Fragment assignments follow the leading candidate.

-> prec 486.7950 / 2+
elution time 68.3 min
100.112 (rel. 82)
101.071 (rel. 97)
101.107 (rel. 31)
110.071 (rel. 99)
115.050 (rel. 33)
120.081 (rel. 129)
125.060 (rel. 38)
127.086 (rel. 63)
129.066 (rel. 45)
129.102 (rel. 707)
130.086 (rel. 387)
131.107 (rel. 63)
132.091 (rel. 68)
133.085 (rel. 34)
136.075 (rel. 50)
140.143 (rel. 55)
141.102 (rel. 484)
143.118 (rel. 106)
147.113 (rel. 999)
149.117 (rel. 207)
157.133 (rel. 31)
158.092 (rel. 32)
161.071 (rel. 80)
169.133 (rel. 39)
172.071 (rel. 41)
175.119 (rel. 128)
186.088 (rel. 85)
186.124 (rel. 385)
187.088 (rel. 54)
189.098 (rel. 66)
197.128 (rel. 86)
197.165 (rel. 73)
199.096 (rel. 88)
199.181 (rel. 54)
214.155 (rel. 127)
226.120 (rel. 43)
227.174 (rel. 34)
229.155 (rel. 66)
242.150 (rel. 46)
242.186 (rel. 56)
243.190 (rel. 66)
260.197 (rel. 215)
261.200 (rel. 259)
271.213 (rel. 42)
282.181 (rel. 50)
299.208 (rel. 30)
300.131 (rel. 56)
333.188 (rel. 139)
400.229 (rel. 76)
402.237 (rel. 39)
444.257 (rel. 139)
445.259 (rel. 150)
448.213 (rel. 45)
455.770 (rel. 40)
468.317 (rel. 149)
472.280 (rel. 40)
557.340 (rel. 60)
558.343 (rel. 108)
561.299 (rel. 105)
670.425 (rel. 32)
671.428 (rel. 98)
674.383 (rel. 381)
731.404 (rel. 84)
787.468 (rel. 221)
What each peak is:
y1: 175.119
y3: 333.188
y4: 448.213
y5: 561.299
y6: 674.383
y7: 787.468
b1: 186.124
b2: 299.208
y1-17: 158.092
b2-17: 282.181
a2: 271.213
imm(K): 101.107
Top hit: [Carbamidomethyl]-KLILDSAR
Estimated confidence: moderate, 70%
Competing matches: K[Carbamidomethyl]LILDSAR, very low, 20%
The fragments leave the site open.
Protein: Transketolase (TKT, P29401)
Position in protein: 543-550
Protein's organism: Homo sapiens

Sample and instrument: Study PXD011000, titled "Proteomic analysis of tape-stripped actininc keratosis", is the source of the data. The specimen is from Homo sapiens. The proteins underwent trypsin digestion. Mass spectrometer Q Exactive, fragmentation HCD.